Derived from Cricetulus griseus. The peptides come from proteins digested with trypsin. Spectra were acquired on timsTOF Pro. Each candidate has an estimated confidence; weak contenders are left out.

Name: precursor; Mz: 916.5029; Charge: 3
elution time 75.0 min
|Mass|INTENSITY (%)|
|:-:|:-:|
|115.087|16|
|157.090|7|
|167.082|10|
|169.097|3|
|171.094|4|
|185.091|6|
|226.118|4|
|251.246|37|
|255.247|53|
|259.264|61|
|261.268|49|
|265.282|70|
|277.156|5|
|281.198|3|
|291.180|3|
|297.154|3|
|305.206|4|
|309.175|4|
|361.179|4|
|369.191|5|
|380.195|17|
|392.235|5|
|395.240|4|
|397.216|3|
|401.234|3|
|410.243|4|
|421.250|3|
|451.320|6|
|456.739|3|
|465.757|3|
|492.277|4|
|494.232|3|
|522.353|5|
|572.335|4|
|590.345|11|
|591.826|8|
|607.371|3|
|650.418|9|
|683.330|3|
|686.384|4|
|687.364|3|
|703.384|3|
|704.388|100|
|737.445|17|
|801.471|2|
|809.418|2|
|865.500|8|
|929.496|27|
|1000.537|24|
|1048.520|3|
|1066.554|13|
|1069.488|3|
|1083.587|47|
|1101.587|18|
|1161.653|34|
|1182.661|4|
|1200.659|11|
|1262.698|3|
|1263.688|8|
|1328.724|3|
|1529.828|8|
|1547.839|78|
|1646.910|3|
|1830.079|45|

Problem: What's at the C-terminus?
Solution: K = lysine.

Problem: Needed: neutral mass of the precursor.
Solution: Applying (m/z − 1.00728) × 3 yields 2746.487 Da.

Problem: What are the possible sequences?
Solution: (tmtpro)-SPTNPQATVPSTTPAQQSQAK(tmtpro) (0.99)

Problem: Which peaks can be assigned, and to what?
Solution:
ion	m/z
b4	704.39
y12	1547.84
b8-H2O	1083.59
y8	1161.65
b6	929.50
b7	1000.54
b8	1101.59
y4	737.45
b3	590.35
b9	1200.66
internal PS-H2O	167.08
y3	650.42
y5	865.50
y12-H2O	1529.83
internal PS	185.09
y1	451.32
y2	522.35
b3-H2O	572.34
b4-H2O	686.38
b9-H2O	1182.66
internal PQ	226.12
b4-NH3	687.36
y9	1262.70
internal PA	169.10
y13	1646.91
internal PQA	297.15

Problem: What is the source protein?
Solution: Rho guanine nucleotide exchange factor 6-like protein (H671_xg19914, A0A061HYN6), residues 154 to 174 (not unique: other genes encoding it, 2).

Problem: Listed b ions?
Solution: b3, b4, b6, b7, b8 and b9.

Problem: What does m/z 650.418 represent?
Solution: m/z 650.418 is y3: the last 3 residues (QAK), charge 1+.

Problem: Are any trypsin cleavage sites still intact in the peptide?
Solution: Zero.